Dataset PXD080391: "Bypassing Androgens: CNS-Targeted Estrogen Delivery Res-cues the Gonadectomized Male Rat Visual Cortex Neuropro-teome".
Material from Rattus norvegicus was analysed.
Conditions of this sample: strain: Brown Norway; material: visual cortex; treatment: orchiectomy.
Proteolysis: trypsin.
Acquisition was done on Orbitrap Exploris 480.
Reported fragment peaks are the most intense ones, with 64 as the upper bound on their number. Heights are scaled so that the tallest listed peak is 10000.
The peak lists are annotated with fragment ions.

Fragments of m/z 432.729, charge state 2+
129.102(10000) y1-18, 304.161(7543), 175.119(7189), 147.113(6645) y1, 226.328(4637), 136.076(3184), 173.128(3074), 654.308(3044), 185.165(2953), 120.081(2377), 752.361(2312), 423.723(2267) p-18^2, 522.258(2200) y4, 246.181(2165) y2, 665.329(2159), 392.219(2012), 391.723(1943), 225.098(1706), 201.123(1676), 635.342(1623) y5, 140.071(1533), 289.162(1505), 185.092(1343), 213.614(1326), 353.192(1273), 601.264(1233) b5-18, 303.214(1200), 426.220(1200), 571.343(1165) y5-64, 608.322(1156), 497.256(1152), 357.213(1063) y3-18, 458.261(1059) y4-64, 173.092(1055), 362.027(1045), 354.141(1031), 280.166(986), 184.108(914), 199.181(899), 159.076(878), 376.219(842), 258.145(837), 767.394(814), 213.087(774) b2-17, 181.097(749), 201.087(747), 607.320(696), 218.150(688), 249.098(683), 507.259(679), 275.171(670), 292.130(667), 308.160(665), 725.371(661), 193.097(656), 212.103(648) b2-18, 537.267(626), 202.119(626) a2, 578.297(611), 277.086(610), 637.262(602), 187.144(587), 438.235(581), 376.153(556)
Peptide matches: {"QTLM[Oxidation]EVK": "99%"}
Modifications: oxidation on M4; Monoisotopic mass: 863.4423 Da; Explained intensity: 29%; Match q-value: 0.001; Protein: Hexokinase-1 (Hk1, P05708); Observed mass: 863.443 Da; Order not fixed by the main ion series: Q1-T2, M4-E5
Likely co-fragmented peptide: SHEVKAEGYEVAHGGR, 4+, precursor 432.21. Ions: y1 (175.119); b2 (225.098); y3 (289.162); b3 (354.141); y4 (426.220); y5 (497.256); y7 (725.371)